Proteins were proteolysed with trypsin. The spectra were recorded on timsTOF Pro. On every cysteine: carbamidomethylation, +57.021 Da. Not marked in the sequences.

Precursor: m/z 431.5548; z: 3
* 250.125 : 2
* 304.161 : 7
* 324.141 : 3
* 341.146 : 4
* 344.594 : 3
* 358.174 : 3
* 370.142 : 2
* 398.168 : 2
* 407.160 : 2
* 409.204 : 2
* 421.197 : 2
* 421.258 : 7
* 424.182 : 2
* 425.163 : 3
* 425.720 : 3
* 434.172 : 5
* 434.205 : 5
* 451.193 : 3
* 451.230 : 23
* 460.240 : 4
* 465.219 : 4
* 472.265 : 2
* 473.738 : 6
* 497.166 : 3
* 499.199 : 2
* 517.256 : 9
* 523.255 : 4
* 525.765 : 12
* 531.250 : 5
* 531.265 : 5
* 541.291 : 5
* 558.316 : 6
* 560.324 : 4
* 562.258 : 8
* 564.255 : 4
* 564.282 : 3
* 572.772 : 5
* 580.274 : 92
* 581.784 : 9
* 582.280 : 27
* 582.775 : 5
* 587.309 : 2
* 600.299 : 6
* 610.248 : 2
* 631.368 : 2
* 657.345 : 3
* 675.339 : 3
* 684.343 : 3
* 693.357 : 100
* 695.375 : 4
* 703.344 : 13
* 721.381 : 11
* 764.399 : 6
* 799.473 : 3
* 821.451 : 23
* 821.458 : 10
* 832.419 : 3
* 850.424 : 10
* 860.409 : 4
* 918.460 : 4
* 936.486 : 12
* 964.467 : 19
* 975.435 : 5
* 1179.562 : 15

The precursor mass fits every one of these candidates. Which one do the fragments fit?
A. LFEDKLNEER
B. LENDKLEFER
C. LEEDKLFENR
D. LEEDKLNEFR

Option B. A count of matched b and y ions gives 2 for A, 9 for B, 2 for C and 3 for D.

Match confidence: near certain, 99%
Peak identities:
* 693.357 = y5
* 580.274 = y4
* 821.451 = y6
* 451.230 = y3
* 1179.562 = y9
* 936.486 = y7
* 525.765 = y8++
* 517.256 = y8-NH3++
* 562.258 = y4-H2O
* 304.161 = y2
* 600.299 = b5
* 434.205 = y3-NH3
* 918.460 = y7-H2O
* 695.375 = b6-H2O
* 675.339 = y5-H2O
* 358.174 = NDK internal